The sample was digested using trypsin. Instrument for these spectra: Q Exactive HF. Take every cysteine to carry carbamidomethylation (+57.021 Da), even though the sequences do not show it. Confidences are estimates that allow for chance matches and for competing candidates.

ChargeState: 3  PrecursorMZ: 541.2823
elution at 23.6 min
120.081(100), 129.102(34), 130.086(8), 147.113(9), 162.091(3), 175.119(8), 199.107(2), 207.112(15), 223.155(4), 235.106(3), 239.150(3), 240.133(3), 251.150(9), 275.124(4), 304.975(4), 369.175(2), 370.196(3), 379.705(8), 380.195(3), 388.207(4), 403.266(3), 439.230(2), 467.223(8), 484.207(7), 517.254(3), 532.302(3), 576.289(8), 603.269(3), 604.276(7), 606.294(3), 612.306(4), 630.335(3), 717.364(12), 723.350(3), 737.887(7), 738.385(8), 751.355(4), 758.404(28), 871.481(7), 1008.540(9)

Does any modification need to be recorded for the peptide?
No, there is none to report.

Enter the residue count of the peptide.
Peptide length = 13 residues.

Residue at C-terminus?
K = lysine.

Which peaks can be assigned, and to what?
{"y1": 147.113, "y3": 403.266, "y4": 532.302, "y6": 758.404, "y6++": 379.705, "y7": 871.481, "y8": 1008.540, "y12++": 737.887, "b2": 235.106, "b6": 751.355, "y1-H2O": 129.102, "y1-NH3": 130.086, "a2": 207.112, "LH-CO internal": 223.155, "LH internal": 251.150, "HH internal": 275.124, "ELH internal": 380.195, "LHH internal": 388.207, "SELH internal": 467.223, "PEEQ internal": 484.207, "ELHH internal": 517.254, "imm F": 120.081, "y12++ M+1": 738.385}

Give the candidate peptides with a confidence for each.
FSELHHLPEEQKK
Reliability: confident

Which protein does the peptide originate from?
EF-hand domain-containing protein (DPMN_065613, A0A9D3YSH6), residues 37 to 49.

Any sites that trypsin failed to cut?
Yes, 1: after K12.

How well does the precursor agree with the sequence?
The calculated value is m/z 541.2826, and the resulting error is -0.6 ppm.

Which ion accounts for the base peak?
m/z 120.081, ion imm F, the immonium ion of phenylalanine.